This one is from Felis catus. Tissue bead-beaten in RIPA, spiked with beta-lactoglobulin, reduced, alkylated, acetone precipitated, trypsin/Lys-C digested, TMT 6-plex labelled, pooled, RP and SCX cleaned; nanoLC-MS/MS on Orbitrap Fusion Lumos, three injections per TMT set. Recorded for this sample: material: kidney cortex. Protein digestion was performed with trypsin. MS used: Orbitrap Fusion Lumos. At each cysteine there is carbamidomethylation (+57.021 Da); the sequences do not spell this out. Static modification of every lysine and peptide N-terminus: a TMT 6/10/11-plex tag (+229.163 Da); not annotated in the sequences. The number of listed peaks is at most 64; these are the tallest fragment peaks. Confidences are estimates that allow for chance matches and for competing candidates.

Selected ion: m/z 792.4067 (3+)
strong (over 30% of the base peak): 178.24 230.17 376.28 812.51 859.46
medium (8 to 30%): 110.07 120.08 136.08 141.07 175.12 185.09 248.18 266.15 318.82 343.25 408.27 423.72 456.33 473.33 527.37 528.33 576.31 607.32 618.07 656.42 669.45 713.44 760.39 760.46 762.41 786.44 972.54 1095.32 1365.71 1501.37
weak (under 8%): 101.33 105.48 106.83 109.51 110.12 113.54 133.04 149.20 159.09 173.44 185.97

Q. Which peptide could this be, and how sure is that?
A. {"LLAEGVCDNDTVPSVSSINR": "near certain, 99%"}

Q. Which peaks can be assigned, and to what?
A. 133.04 is immonium C(cam), 175.12 is y(1), 230.17 is cleaved tag, 343.25 is b(1), 456.33 is b(2), 527.37 is b(3), 576.31 is y(5), 656.42 is b(4), 713.44 is b(5), 762.41 is y(7), 812.51 is b(6), 859.46 is y(8), 972.54 is b(7)

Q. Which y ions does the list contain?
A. y1, y5, y7 and y8.

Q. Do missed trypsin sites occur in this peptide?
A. Count: 0.

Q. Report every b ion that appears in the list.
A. b1, b2, b3, b4, b5, b6 and b7.

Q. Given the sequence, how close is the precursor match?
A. Theoretical m/z = 792.4073, thus error = -0.8 ppm.